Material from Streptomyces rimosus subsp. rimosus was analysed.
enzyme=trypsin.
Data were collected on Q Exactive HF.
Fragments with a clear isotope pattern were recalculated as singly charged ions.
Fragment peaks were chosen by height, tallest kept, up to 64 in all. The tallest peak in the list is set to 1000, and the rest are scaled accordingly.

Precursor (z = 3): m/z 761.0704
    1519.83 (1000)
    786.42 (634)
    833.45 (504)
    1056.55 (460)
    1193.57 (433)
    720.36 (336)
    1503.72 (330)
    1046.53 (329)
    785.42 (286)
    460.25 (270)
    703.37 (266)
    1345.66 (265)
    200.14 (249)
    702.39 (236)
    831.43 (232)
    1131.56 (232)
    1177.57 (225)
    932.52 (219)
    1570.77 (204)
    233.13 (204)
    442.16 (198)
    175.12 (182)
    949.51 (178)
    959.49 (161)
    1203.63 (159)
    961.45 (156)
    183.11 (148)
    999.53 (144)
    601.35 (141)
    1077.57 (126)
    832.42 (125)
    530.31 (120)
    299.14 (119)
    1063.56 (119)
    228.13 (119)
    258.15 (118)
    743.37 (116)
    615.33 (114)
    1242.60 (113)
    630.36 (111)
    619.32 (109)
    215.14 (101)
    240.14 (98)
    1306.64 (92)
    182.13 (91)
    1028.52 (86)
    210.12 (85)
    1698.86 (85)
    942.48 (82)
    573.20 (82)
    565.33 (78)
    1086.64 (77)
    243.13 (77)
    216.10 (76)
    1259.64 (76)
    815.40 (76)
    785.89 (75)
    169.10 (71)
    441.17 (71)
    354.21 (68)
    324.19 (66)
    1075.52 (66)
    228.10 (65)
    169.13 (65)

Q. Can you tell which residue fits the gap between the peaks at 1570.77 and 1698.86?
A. The observed gap, 128.09, agrees with the residue mass of lysine (K), 128.09.

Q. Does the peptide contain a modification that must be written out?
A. No, none.

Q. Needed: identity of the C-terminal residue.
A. That is arginine (R).

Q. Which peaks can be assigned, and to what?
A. 1046.53 -> y9, 1345.66 -> y12, 200.14 -> a2, 702.39 -> y6, 831.43 -> y7, 1177.57 -> y10, 1570.77 -> y15, 175.12 -> y1, 959.49 -> y8, 601.35 -> y5, 832.42 -> b16-17^2, 530.31 -> y4, 228.13 -> b2, 240.14 -> APA internal, 1028.52 -> y9-18, 210.12 -> b2-18, 1698.86 -> y16, 565.33 -> b5-18, 1086.64 -> b11-18, 785.89 -> y15^2, 354.21 -> KPGA internal, 324.19 -> b3-17

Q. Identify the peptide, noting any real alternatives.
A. QVLLEKPGAPAMSQETAQQVR - 99%

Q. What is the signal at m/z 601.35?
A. m/z 601.35 is y5: the last 5 residues (AQQVR), charge 1+.

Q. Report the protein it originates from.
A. Glyoxalase-like domain protein (SRIMR7_18530, A0ABY3Z1M1), residues 53 to 73.

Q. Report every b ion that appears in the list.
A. b2.